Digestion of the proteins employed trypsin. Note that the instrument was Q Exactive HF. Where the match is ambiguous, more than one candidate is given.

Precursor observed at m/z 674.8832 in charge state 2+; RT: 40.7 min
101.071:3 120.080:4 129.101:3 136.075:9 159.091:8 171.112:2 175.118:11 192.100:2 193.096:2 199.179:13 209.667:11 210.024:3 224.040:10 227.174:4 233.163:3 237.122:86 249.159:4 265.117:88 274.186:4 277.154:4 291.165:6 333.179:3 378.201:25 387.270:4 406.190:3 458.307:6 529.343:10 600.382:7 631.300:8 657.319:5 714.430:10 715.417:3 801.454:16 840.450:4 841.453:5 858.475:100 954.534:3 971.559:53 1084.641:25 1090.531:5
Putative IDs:
- TYLLGSNAAAIVR [99%]
Modifications: none
Monoisotopic mass: 1347.7510 Da
Precursor error: +0.6 ppm
Backbone bonds with an ion: 10 of 12
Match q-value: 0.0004
Observed mass: 1347.752 Da
Residues whose order the peaks leave open: T1-Y2, S6-N7
Fragment matches:
- 175.118: y1 +R
- 274.186: y2 +V
- 387.270: y3 +I
- 458.307: y4 +A
- 529.343: y5 +A
- 600.382: y6 +A
- 801.454: y8 +SN
- 858.475: y9 +G
- 971.559: y10 +L
- 1084.641: y11 +L
- 265.117: b2 +TY
- 378.201: b3 +L
- 841.453: y9-NH3
- 954.534: y10-NH3
- 237.122: a2
- 171.112: int(LG)
- 199.179: int(LL-CO)
- 227.174: int(LL)
- 249.159: int(YL-CO)
- 277.154: int(YL)
- 136.075: immonium Y